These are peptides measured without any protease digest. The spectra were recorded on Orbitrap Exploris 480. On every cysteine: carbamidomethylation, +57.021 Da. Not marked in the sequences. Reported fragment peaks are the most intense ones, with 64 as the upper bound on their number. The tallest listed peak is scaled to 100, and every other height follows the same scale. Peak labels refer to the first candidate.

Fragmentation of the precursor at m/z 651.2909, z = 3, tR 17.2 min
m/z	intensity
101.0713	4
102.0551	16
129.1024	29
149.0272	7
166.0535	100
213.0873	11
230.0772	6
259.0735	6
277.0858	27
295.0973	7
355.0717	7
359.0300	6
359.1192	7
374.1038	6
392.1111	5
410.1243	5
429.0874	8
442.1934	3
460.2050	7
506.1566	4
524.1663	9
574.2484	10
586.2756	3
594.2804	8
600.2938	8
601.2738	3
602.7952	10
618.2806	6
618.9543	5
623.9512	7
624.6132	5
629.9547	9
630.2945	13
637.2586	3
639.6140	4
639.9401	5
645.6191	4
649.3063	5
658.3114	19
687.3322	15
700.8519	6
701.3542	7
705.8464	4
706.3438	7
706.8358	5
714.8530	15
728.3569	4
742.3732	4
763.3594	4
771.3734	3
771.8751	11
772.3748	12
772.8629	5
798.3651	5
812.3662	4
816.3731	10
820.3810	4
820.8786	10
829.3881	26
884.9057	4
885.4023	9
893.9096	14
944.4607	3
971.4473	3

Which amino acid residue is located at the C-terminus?
M, methionine.

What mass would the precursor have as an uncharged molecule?
It is 1950.851 Da, since (m/z − 1.00728) × 3 gives that value.

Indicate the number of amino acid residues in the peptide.
16 amino acid residues.

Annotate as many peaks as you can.
y1: 166.0535
y2: 295.0973
y3: 410.1243
y4: 524.1663
b4: 460.2050
b5: 574.2484
b6: 687.3322
b7: 816.3731
b10(2+): 594.2804
b11(2+): 658.3114
b12(2+): 714.8530
b13(2+): 771.8751
b14(2+): 829.3881
b15(2+): 893.9096
y2-18: 277.0858
y3-18: 392.1111
y4-18: 506.1566
b4-18: 442.1934
b7-18: 798.3651
b11-18(2+): 649.3063
b12-18(2+): 705.8464
b12-17(2+): 706.3438
b13-17(2+): 763.3594
b14-18(2+): 820.3810
b14-17(2+): 820.8786
b15-18(2+): 884.9057
b15-17(2+): 885.4023
precursor-64(3+): 629.9547
precursor-17(3+): 645.6191
internal ND: 230.0772
internal NDE: 359.1192
immonium Q: 101.0713
immonium E: 102.0551
precursor-64(3+) iso1: 630.2945
b13(2+) iso1: 772.3748

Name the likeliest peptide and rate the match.
DSKENIEKNEQINDEM[Oxidation]
How sure: secure, 99%

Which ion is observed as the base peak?
That's y1 at m/z 166.0535, in other words the last residue (M), charge 1+.

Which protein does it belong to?
Secretogranin-2 (SCG2, P13521), residues 267 to 282.

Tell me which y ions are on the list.
y1, y2, y3 and y4.

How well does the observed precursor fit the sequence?
The m/z calculates to 651.2898, so the error is +1.6 ppm.